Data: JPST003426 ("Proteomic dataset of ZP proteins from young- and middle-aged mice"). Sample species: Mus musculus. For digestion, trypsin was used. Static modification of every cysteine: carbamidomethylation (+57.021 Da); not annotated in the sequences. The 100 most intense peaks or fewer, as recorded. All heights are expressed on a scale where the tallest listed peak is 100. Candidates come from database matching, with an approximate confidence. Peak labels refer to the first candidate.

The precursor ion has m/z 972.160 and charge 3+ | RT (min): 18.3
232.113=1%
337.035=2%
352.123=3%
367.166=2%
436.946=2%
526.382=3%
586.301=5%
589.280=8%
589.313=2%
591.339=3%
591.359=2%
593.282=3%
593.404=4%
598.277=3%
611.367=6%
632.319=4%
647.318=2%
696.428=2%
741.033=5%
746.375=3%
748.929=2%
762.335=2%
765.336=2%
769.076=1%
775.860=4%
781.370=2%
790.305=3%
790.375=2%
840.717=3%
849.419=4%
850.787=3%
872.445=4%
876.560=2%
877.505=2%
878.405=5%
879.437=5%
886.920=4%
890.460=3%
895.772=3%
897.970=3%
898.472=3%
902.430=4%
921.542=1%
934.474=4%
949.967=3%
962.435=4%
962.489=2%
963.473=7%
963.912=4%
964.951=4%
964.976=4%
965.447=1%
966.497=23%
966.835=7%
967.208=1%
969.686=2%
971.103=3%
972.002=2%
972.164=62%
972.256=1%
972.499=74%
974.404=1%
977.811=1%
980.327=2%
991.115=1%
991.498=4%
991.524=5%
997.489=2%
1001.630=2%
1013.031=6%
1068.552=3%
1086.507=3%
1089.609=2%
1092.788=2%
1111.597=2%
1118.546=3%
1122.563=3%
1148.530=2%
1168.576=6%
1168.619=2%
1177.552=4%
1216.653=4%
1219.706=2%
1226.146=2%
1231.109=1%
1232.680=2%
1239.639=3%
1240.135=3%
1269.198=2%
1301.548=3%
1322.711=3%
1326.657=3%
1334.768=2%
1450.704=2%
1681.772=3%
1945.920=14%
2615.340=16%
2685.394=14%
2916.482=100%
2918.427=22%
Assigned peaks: 1219.706 is y11 | 897.970 is y16²⁺ | 962.489 is y17²⁺ +E | 1068.552 is y19²⁺ +VL | 1239.639 is y22²⁺ +NIN[Deamidated] | 2615.340 is y23 +H | 872.445 is y23³⁺ | 934.474 is y25³⁺ +GE | 991.524 is b9 | 962.435 is b17²⁺ | 1089.609 is y10-NH3 | 647.318 is b6-NH3 | 762.335 is b7-NH3 | 966.497 is p-NH3³⁺ | 972.164 is p³⁺ | 898.472 is y16²⁺ isotope | 966.835 is p-NH3³⁺ isotope | 972.499 is p³⁺ isotope | 1240.135 is y22²⁺ isotope
What it could be:
1) LGEHNIN[Deamidated]VLEGNEQFIDAANIIKHPK [very low]
2) LGEHN[Deamidated]INVLEGNEQFIDAANIIKHPK [very low]
Precursor neutral mass: 2913.458 Da